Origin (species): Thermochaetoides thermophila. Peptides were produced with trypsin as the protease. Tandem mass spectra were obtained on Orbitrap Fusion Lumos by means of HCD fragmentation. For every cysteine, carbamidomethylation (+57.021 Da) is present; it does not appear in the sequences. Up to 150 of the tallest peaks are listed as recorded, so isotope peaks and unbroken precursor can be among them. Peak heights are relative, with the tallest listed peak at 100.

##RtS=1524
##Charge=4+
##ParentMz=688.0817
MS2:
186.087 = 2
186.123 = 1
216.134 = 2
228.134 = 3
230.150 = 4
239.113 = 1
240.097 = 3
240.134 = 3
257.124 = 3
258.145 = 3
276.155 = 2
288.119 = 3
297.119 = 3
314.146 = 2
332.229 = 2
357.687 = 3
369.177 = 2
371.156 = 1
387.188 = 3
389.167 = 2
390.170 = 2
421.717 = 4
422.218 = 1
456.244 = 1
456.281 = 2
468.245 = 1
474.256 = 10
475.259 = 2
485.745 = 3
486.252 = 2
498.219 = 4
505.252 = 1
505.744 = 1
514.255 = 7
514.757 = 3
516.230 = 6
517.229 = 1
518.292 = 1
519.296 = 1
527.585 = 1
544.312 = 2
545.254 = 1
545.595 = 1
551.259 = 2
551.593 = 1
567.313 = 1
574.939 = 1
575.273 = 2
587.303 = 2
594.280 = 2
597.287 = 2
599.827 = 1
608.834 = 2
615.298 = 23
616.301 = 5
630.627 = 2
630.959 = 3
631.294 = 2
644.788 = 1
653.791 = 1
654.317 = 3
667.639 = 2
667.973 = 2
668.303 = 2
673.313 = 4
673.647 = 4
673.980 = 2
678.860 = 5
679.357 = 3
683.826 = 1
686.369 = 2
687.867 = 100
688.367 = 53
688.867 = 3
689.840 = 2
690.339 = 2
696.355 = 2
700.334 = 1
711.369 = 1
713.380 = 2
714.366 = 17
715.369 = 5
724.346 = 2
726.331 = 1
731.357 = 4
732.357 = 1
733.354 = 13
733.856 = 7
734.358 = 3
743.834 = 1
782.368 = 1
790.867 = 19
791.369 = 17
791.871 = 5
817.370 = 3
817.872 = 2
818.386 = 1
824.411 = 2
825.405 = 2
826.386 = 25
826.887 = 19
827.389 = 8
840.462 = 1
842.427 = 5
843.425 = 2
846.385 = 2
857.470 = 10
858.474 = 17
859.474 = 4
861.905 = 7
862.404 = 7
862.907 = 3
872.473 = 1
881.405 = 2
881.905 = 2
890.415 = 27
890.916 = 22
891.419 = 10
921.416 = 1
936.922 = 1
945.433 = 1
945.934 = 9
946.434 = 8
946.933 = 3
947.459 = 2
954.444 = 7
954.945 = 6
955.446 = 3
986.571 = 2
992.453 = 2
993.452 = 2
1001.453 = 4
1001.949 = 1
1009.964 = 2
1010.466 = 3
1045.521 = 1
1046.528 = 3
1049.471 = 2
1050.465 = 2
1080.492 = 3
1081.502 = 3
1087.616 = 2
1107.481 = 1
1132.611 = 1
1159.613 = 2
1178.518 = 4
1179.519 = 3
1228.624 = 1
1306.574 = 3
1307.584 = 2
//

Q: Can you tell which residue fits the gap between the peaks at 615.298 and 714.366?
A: That is a gap of 99.068, so it matches valine (V) (residue mass 99.068).

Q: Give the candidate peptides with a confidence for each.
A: (ac)-SEKEVVQQGAADSAARPHDEQPTEK - 99%

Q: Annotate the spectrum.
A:
276.155 → y2
474.256 → y4
731.357 → y6
846.385 → y7
1080.492 → y9
654.317 → y11^2+
689.840 → y12^2+
733.354 → y13^2+
790.867 → y14^2+
527.585 → y14^3+
826.386 → y15^2+
551.259 → y15^3+
861.905 → y16^2+
574.939 → y16^3+
890.415 → y17^2+
954.444 → y18^2+
387.188 → b3
516.230 → b4
615.298 → b5
714.366 → b6
357.687 → b6^2+
842.427 → b7
421.717 → b7^2+
485.745 → b8^2+
514.255 → b9^2+
258.145 → y2-H2O
456.244 → y4-H2O
724.346 → y13-H2O^2+
881.405 → y17-H2O^2+
945.433 → y18-H2O^2+
945.934 → y18-NH3^2+
369.177 → b3-H2O
498.219 → b4-H2O
597.287 → b5-H2O
696.355 → b6-H2O
824.411 → b7-H2O
505.252 → b9-H2O^2+
505.744 → b9-NH3^2+
587.303 → a5
686.369 → a6
683.826 → p-NH3^4+
186.087 → QG internal
228.134 → VQ internal
257.124 → QQ internal
314.146 → QQG internal
456.281 → KEVV internal
486.252 → EKEV internal
422.218 → b7^2+ M+1
475.259 → y4 M+1
514.757 → b9^2+ M+1
517.229 → b4 M+1
551.593 → y15^3+ M+1
575.273 → y16^3+ M+1
616.301 → b5 M+1
690.339 → y12^2+ M+1
715.369 → b6 M+1
732.357 → y6 M+1
733.856 → y13^2+ M+1
734.358 → y13^2+ M+2
791.369 → y14^2+ M+1
791.871 → y14^2+ M+2
826.887 → y15^2+ M+1
827.389 → y15^2+ M+2
843.425 → b7 M+1
862.404 → y16^2+ M+1
862.907 → y16^2+ M+2
881.905 → y17-H2O^2+ M+1
890.916 → y17^2+ M+1
891.419 → y17^2+ M+2
946.434 → y18-NH3^2+ M+1
946.933 → y18-NH3^2+ M+2
954.945 → y18^2+ M+1
955.446 → y18^2+ M+2
1081.502 → y9 M+1

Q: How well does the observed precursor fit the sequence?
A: The calculated m/z is 688.0810, so the error is +1.0 ppm.

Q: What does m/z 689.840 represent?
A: m/z 689.840 corresponds to y12^2+, i.e. the last 12 residues (AARPHDEQPTEK), charge 2+.